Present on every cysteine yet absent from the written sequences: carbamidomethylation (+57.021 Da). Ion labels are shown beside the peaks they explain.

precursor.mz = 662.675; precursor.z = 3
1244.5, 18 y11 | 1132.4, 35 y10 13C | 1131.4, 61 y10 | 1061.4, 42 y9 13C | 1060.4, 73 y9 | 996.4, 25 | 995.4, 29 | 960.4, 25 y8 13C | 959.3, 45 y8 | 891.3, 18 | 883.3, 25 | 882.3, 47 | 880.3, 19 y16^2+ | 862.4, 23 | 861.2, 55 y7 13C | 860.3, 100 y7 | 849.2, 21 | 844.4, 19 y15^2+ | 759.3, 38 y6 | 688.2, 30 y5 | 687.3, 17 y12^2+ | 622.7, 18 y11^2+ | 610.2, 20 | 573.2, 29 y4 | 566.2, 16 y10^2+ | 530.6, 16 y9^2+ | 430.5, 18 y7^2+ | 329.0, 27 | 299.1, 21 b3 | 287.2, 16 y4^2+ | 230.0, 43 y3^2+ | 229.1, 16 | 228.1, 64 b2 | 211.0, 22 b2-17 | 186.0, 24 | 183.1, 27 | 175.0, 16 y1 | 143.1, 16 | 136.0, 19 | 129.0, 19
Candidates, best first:
1. LNATNVELATVTADNHFR (0.99)
Modifications: none; Molecular formula: C85H136N26O29; Share of listed intensity explained: 71%; Source protein: Proteasome subunit alpha type (A0A913XI69); Residues: 210-227; Taxon: Exaiptasia diaphana; Observed mass: 1985.003 Da; Order not shown by the fragments: L1-N2, T4-V6, H16-F17

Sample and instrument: organism=Exaiptasia diaphana. Sample details: material: host tissue fraction (symbionts removed). Protease for the digest: trypsin. Instrument and fragmentation method: Orbitrap Fusion Lumos, HCD. Fragment masses are of low resolution, good to about 0.5 m/z.